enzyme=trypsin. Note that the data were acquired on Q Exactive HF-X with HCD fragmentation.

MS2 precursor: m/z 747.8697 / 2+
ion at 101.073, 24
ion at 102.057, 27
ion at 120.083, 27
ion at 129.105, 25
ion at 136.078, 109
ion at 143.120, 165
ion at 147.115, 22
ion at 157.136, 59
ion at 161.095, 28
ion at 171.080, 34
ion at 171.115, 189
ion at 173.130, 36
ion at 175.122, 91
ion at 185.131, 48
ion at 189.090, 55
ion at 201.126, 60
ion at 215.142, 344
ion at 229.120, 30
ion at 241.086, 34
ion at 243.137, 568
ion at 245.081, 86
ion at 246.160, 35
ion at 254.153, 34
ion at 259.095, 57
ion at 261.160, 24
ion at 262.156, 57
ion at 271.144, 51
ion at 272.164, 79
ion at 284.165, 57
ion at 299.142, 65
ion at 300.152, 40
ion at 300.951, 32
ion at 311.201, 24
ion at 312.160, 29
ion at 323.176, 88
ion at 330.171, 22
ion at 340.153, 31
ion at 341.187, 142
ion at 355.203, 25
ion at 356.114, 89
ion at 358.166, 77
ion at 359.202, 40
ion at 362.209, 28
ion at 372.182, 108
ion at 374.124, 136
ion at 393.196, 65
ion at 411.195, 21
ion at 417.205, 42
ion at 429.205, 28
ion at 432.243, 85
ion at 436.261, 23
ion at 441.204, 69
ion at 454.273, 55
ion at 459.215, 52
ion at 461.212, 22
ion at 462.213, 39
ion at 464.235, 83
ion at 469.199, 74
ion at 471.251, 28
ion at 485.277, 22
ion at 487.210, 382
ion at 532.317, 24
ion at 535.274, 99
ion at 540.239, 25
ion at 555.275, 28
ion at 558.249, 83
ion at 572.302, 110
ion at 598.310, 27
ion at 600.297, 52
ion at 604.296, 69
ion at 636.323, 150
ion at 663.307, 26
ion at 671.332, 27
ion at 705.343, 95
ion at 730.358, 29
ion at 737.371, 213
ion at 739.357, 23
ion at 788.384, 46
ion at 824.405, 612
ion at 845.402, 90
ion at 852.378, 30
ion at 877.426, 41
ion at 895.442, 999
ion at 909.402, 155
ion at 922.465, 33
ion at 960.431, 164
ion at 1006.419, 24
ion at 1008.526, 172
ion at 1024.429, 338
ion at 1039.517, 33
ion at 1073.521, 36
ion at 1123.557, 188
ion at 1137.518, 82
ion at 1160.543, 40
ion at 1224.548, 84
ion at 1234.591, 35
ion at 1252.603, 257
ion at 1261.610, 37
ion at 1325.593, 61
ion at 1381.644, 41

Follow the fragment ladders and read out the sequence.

At charge 2+, a precursor m/z of 747.8697 gives a neutral mass of 1493.725 Da.

y series read C-terminus first; origin at water plus a proton (19.018):
y1 175.122: +156.104 = R
y2 262.156: +87.034 = S
y3 393.196: +131.040 = M
y4 464.235: +71.039 = A
y5 535.274: +71.039 = A
y6 636.323: +101.049 = T
y7 737.371: +101.048 = T
y8 824.405: +87.034 = S
y9 895.442: +71.037 = A
y10 1008.526: +113.084 = L/I
y11 1123.557: +115.031 = D
y12 1252.603: +129.046 = E
y13 1381.644: +129.041 = E
Last y ion to MH+: 113.09 = L/I

The b-ion series, read from the N-terminus, with a start of 1.007 (one proton):
b2 243.137: +242.130 = a gap that may be E + L/I, or K + N (this step gives no order)
b3 372.182: +129.045 = E
b4 487.210: +115.028 = D
b5 600.297: +113.087 = L/I
b6 671.332: +71.035 = A

Match = IEEDIASTTAAMSR, mass (calc.) = 1493.703 Da. The mass differences alone cannot distinguish L from I.

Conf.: 0.99
Interpreted peaks:
175.12: y1+
262.16: y2+
393.20: y3+
464.24: y4+
535.27: y5+
636.32: y6+
737.37: y7+
824.41: y8+
895.44: y9+
1008.53: y10+
1123.56: y11+
1252.60: y12+
1381.64: y13+
243.14: b2+
372.18: b3+
487.21: b4+
600.30: b5+
671.33: b6+
877.43: y9-H2O+
1234.59: y12-H2O+
469.20: b4-H2O+
215.14: a2+
459.22: a4+
572.30: a5+
739.36: p-NH3++
157.14: IA-CO internal
161.10: ST-CO internal
171.08: ST-H2O internal
185.13: IA internal
189.09: ST internal
201.13: DI-CO internal
229.12: DI internal
241.09: EE-H2O internal
245.08: ED internal
254.15: IAS-H2O internal
259.10: EE internal
272.16: IAS internal
340.15: EDI-H2O internal
356.11: EED-H2O internal
358.17: EDI internal
374.12: EED internal
429.21: EDIA internal
102.06: E immonium